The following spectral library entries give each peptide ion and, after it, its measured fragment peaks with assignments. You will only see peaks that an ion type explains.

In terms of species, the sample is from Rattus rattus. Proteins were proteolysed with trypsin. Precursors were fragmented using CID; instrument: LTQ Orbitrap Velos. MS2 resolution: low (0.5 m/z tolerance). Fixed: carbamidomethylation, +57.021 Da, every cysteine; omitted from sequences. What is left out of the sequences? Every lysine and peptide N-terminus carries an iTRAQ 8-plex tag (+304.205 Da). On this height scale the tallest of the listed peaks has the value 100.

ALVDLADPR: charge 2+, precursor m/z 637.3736
254.21 2 = y2-18, 272.25 39 = y2, 376.33 1 = b1, 571.35 2 = y5, 588.45 2 = b3
703.53 4 = b4, 704.50 1 = b4 M+1, 816.63 1 = b5, 887.66 1 = b6, 1002.87 100 = b7
Conf.: 99%

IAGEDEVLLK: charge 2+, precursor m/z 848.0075
390.39 15 = a1, 418.39 74 = b1, 419.39 11 = b1 M+1, 451.38 69 = y1, 489.37 33 = b2
546.37 10 = b3, 564.43 27 = y2, 675.46 23 = b4, 677.55 34 = y3, 776.62 27 = y4
777.64 10 = y4 M+1, 790.55 77 = b5, 791.51 19 = b5 M+1, 905.72 39 = y5, 906.72 18 = y5 M+1
919.53 45 = b6, 920.55 12 = b6 M+1, 1018.63 65 = b7, 1019.62 23 = b7 M+1, 1020.69 26 = y6
1131.71 69 = b8, 1206.73 41 = y8, 1207.70 25 = y8 M+1, 1244.74 61 = b9, 1245.68 36 = b9 M+1
1277.69 100 = y9, 1278.68 61 = y9 M+1
Conf.: 99%

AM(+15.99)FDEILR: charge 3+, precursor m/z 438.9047
175.15 10 = y1, 262.28 63 = b2^2, 288.32 19 = y2, 323.42 7 = y5^2, 376.39 100 = b1
377.35 9 = b1 M+1, 393.49 20 = b4^2, 396.94 31 = y6^2, 401.41 29 = y3, 402.43 7 = y3 M+1
457.93 11 = b5^2, 461.53 9 = y7-18^2, 470.47 50 = y7^2, 514.42 11 = b6^2, 523.33 91 = b2
524.31 12 = b2 M+1, 530.37 51 = y4, 531.38 12 = y4 M+1, 570.96 9 = b7^2, 645.44 34 = y5
646.42 9 = y5 M+1, 670.39 8 = b3, 774.52 10 = y6-18, 792.55 52 = y6, 793.56 20 = y6 M+1
914.50 8 = b5
Conf.: 99%

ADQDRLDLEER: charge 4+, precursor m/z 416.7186
273.82 7 = y4^2, 304.39 14 = y2, 376.45 41 = b1, 377.46 6 = b1 M+1, 430.58 100 = y10^3
433.36 20 = y3, 491.36 11 = b2, 523.48 57 = y8^2, 546.29 6 = y4, 559.77 33 = b7^2
578.63 12 = y9-18^2, 587.47 65 = y9^2, 616.39 17 = b8^2, 635.91 14 = y10-18^2, 644.91 87 = y10^2
Conf.: 98%

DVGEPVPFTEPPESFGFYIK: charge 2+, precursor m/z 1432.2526
420.25 17 = b1, 451.34 7 = y1, 519.34 12 = b2, 576.23 10 = b3, 677.20 8 = a4
705.22 43 = b4, 706.20 12 = b4 M+1, 802.16 11 = b5, 901.23 59 = b6, 902.23 22 = b6 M+1
931.32 9 = y5, 1228.72 8 = b9-18, 1246.68 8 = b9, 1347.67 8 = a10, 1357.74 17 = b10-18
1358.72 12 = b10-18 M+1, 1375.76 86 = b10, 1376.72 47 = b10 M+1, 1391.79 8 = y9, 1470.82 7 = y10-18
1488.84 100 = y10, 1489.79 83 = y10 M+1, 1698.83 8 = b13, 1718.79 11 = y12, 1719.81 9 = y12 M+1
1962.03 30 = a16, 1962.97 51 = y14, 1963.95 42 = y14 M+1
Conf.: 99%